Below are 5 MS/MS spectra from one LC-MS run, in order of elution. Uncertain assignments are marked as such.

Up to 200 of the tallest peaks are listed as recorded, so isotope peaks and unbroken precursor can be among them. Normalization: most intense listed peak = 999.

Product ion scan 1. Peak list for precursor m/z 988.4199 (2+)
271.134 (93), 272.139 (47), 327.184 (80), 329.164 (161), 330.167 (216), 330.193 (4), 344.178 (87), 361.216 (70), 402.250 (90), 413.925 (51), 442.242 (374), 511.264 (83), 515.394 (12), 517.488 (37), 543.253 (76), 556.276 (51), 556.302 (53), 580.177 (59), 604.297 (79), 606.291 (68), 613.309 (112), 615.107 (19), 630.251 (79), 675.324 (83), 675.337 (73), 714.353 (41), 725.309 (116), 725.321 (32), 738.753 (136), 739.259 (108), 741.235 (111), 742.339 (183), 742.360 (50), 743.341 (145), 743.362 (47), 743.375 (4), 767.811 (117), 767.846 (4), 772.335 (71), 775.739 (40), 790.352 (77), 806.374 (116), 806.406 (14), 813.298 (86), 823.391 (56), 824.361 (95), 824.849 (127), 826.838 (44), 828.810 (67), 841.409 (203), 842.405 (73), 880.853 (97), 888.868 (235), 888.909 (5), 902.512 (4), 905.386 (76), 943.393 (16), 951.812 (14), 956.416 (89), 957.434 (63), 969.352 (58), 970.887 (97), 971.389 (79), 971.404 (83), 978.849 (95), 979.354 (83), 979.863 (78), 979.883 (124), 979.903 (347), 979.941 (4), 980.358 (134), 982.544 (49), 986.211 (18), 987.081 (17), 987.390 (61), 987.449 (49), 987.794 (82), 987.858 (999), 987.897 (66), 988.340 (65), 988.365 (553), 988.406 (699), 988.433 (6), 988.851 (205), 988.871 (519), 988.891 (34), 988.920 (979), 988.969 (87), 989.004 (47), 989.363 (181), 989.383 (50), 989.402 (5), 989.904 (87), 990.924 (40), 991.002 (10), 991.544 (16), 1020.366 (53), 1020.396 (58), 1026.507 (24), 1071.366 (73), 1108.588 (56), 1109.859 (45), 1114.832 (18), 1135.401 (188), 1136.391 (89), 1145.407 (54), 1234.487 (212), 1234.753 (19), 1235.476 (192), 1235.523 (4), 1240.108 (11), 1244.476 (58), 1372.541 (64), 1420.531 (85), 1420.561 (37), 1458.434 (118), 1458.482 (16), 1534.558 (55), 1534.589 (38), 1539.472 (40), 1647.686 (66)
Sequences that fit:
- (cam)-AAEINGEVDDDDAGGEWR, probability 55%
- AAE(cam)INGEVDDDDAGGEWR, probability 5%
- anything else, probability 40%
Same sequence; the site is what is uncertain.
Observed mass: 1974.825 Da
Assignments under the best match: 344.178 = y2-NH3 | 556.276 = b5 | 675.324 = y6 | 725.309 = b7-NH3 | 742.339 = b7 | 743.341 = b7 iso1 | 767.811 = y14^2+ | 772.335 = y7-H2O | 790.352 = y7 | 823.391 = b8-H2O | 824.361 = y15^2+ | 841.409 = b8 | 842.405 = b8 iso1 | 888.868 = y16^2+ | 905.386 = y8 | 956.416 = b9 | 979.903 = p-NH3^2+ | 1020.396 = y9 | 1234.487 = y11 | 1372.541 = b13 | 1420.561 = y13 | 1534.589 = y14 | 1647.686 = y15

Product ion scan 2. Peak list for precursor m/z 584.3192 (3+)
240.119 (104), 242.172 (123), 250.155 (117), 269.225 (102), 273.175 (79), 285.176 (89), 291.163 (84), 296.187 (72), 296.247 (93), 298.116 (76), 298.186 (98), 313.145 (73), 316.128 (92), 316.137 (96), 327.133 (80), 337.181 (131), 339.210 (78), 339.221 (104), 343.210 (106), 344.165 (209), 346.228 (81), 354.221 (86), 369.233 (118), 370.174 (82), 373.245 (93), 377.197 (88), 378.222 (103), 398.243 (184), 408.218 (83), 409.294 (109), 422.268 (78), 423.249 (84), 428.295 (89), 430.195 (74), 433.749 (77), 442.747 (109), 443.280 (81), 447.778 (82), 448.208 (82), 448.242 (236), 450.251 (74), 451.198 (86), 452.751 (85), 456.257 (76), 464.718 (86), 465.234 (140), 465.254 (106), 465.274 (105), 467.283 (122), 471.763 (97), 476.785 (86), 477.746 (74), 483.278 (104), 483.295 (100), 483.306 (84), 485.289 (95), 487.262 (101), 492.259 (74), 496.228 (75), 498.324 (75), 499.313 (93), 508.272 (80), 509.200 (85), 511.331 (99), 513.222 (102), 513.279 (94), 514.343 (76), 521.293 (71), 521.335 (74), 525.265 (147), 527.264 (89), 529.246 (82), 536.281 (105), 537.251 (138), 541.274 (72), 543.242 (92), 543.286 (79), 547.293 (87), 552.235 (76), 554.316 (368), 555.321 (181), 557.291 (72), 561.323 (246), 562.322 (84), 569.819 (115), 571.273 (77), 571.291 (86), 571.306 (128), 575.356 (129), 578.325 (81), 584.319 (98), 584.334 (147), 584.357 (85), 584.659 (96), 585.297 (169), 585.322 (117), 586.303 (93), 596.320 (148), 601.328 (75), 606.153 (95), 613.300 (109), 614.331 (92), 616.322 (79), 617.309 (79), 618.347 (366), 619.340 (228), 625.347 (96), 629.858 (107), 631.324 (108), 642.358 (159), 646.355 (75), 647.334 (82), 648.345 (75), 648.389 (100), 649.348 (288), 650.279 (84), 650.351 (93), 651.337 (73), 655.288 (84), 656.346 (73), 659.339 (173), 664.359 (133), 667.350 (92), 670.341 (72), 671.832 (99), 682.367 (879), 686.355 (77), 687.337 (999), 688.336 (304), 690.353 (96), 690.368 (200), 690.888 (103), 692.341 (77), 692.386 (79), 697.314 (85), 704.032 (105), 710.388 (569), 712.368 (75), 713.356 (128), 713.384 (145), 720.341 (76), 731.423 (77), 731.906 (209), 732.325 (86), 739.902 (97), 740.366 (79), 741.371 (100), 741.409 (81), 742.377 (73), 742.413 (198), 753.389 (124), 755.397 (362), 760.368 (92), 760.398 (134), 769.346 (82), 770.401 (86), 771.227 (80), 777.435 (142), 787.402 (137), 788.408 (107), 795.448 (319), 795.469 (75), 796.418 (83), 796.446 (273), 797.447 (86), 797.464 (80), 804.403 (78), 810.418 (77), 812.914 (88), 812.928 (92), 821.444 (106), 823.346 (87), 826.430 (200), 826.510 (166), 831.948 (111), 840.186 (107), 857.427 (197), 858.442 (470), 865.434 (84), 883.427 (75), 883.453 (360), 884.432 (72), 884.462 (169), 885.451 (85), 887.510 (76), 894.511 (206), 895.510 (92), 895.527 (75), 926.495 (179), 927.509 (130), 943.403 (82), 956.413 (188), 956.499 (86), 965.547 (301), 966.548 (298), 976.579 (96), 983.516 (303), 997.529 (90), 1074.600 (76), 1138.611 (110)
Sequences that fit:
- (cam)-SKVDEAVAVLQAHQAK, probability 35%
- anything else, probability 65%
Observed mass: 1749.936 Da
Assignments: 344.165 = b6^2+ | 465.254 = y4-H2O | 483.278 = y9^2+ | 578.325 = p-H2O^3+ | 584.319 = p^3+ | 659.339 = a6 | 682.367 = y6 | 687.337 = b6 | 688.336 = b6 iso1 | 690.368 = y13^2+ | 739.902 = y14^2+ | 795.448 = y7 | 796.446 = y7 iso1 | 797.447 = y7 iso2 | 857.427 = b8 | 894.511 = y8 | 895.510 = y8 iso1 | 956.499 = b9 | 965.547 = y9 | 966.548 = y9 iso1

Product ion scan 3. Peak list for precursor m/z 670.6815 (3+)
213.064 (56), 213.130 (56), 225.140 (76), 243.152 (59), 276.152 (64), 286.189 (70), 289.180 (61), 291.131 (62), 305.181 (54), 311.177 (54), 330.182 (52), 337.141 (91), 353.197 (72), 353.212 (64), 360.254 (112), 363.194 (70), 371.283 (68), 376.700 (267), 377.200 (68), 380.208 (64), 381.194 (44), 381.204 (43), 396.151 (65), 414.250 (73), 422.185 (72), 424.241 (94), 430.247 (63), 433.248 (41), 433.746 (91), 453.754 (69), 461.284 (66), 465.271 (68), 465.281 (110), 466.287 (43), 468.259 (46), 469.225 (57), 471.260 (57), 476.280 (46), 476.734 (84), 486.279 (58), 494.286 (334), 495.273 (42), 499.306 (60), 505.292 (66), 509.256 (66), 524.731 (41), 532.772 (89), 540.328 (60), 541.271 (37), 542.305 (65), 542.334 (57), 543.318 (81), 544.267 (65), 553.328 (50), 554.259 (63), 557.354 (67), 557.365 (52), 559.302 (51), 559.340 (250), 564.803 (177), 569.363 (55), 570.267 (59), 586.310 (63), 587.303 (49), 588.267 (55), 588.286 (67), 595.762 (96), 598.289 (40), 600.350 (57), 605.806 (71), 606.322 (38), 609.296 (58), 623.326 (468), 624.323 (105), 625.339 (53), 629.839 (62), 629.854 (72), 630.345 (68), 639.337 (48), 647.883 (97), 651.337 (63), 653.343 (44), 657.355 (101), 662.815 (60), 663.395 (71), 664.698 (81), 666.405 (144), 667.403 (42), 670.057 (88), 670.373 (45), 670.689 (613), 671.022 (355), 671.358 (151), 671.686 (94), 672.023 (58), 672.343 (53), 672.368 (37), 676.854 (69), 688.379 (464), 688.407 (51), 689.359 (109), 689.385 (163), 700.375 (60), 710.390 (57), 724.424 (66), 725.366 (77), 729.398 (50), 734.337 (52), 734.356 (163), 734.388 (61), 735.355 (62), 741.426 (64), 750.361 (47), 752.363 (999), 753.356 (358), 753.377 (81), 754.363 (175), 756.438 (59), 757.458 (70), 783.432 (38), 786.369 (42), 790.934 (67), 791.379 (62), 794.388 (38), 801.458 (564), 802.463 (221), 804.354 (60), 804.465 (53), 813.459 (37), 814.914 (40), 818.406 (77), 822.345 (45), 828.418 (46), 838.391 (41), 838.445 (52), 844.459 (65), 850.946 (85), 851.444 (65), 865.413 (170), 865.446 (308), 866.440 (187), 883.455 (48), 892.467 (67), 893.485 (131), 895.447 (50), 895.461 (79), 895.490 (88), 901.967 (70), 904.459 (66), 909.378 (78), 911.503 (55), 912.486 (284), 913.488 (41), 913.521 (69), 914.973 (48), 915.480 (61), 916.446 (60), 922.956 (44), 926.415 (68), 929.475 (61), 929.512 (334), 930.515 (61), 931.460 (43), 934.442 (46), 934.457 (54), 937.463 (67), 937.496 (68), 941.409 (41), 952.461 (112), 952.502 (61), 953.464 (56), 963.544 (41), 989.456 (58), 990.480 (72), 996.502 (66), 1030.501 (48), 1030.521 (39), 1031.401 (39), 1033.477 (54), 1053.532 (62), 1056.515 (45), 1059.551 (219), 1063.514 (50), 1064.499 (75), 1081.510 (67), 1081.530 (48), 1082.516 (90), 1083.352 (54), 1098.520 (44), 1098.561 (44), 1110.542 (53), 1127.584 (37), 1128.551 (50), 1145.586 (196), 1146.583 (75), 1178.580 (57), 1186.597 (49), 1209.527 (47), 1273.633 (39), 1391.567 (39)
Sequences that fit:
- HATALEELSEQLEQAK(cam)R, probability 70%
- anything else, probability 30%
Observed mass: 2009.023 Da
Assignments: 381.194 = b4 | 414.250 = y3-NH3 | 465.271 = y7^2+ | 476.734 = b9^2+ | 541.271 = b10^2+ | 542.305 = y4-NH3 | 559.340 = y4 | 623.326 = b6 | 629.839 = y10^2+ | 630.345 = y10^2+ iso1 | 688.379 = y5 | 689.385 = y5 iso1 | 734.356 = b7-H2O | 735.355 = b7-H2O iso1 | 750.361 = y12-NH3^2+ | 752.363 = b7 | 801.458 = y6 | 802.463 = y6 iso1 | 850.946 = y14^2+ | 851.444 = y14^2+ iso1 | 865.446 = b8 | 892.467 = y15-H2O^2+ | 911.503 = y7-H2O | 912.486 = y7-NH3 | 913.488 = y7-NH3 iso1 | 929.512 = y7 | 930.515 = y7 iso1 | 934.457 = b9-H2O | 952.461 = b9 | 953.464 = b9 iso1 | 1063.514 = b10-H2O | 1081.510 = b10 | 1082.516 = b10 iso1 | 1127.584 = y9-H2O | 1128.551 = y9-NH3 | 1145.586 = y9 | 1146.583 = y9 iso1

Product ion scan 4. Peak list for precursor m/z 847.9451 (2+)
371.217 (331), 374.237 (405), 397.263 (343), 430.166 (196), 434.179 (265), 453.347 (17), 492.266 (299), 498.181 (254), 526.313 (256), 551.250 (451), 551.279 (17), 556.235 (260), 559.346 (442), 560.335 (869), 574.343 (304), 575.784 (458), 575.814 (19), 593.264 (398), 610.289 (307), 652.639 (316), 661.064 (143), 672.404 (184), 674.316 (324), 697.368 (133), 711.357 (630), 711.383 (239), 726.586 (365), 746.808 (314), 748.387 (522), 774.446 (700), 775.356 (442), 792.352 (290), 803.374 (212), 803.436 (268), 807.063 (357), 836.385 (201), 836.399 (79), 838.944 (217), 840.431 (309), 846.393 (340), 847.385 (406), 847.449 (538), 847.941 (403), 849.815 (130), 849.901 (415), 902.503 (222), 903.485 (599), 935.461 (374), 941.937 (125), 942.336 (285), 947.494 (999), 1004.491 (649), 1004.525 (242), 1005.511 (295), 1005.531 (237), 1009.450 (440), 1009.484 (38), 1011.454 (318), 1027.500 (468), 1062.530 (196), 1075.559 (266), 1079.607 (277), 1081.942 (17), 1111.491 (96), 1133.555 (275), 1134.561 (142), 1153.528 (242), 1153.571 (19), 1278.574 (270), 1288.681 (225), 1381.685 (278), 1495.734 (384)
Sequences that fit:
- SLITFEGGSM(cam)IQVQK, probability 30%
- anything else, probability 70%
Observed mass: 1693.876 Da
Assignments: 374.237 = y3 | 748.387 = b7 | 803.436 = y6 | 838.944 = p-H2O^2+ | 847.941 = p^2+ | 947.494 = y8 | 1004.525 = y9 | 1005.531 = y9 iso1 | 1133.555 = y10 | 1134.561 = y10 iso1 | 1381.685 = y12

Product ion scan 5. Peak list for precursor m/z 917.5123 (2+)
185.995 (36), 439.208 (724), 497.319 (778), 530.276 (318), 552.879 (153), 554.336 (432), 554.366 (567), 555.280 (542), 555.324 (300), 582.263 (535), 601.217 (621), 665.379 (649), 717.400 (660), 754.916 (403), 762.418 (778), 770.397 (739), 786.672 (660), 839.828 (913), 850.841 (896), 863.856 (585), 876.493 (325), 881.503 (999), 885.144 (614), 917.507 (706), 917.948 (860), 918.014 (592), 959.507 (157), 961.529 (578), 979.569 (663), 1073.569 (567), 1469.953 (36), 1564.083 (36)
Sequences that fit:
- (cam)-VGLGLGYLELPQINYK, probability 35%
- anything else, probability 65%
Observed mass: 1833.010 Da
Assignments: 554.336 = b6 | 717.400 = b7 | 762.418 = y6 | 917.507 = p^2+ | 918.014 = p^2+ iso1 | 959.507 = b9

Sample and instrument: Sample species: Mus musculus. The study asks which proteins interact with or lie close to the radial spoke 3 protein CFAP91 in mouse testis and sperm. Testis lysates from wild-type mice and from Cfap91 knockout mice rescued with a CFAP91-BioID2-3xFLAG transgene were immunoprecipitated with anti-FLAG. Sperm from the same genotypes were biotin-labelled and streptavidin pull-downs were analysed by LC-MS/MS. Sample conditions: method: nanoLC-MS/MS, timsTOF Pro. Proteins were subjected to digestion with trypsin.